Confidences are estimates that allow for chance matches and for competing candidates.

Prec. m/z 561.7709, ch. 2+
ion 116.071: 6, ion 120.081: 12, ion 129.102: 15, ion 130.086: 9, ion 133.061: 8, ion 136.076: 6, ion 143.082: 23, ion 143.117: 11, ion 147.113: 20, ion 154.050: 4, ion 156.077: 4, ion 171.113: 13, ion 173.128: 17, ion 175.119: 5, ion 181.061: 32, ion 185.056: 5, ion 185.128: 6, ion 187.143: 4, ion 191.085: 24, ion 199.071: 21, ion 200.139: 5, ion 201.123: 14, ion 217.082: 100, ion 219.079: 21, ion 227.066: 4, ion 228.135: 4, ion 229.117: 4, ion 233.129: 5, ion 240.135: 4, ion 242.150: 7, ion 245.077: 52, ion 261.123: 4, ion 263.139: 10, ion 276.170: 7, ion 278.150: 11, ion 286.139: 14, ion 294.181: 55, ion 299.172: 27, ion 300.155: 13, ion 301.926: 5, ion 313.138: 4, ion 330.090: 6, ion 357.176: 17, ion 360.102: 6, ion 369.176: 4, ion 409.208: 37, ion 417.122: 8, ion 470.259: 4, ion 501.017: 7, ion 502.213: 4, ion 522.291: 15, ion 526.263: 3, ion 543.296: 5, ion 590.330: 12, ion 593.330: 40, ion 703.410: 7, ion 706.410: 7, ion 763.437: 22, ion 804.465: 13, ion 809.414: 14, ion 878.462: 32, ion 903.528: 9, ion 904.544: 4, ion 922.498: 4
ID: DEDGLAIDFK 0.99
Mods: none | Theoretical neutral mass: 1121.5241 Da | Backbone bonds with an ion: 8 of 9 | Measured neutral mass: 1121.527 Da | Residues whose order the peaks leave open: D1-E2
Ions assigned:
120.081: imm. F
129.102: y1-H2O
130.086: y1-NH3
143.117: int(GL-CO)
147.113: y1
171.113: int(GL)
185.128: int(LA)
201.123: int(ID-CO)
217.082: a2
227.066: b2-H2O
229.117: int(ID)
242.150: int(GLA)
245.077: b2
276.170: y2-H2O
286.139: int(DGL)
294.181: y2
300.155: int(AID)
357.176: int(DGLA)
360.102: b3
409.208: y3
417.122: b4
522.291: y4
593.330: y5
706.410: y6
763.437: y7
878.462: y8

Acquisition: Proteins were proteolysed with trypsin. Instrument: Q Exactive (fragmentation by HCD).